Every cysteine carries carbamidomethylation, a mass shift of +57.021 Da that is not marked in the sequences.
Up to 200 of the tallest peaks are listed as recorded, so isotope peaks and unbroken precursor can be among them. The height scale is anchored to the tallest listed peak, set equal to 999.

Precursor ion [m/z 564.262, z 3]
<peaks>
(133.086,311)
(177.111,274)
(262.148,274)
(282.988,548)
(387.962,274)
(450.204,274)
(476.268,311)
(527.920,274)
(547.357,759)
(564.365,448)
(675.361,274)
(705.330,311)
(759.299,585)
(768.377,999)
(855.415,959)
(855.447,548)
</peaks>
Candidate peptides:
1. DLEEFAMSYEESLK 60%
2. something else 40%
Marked peaks:
768.377 → y6
855.415 → y7
476.268 → y4

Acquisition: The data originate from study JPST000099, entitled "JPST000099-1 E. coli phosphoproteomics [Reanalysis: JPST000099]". In terms of species, the sample is from Escherichia coli. Experimental condition: extract: phosphopeptide enrichment. Enzymatic digestion was performed using trypsin. What were the spectra measured on? TripleTOF 5600.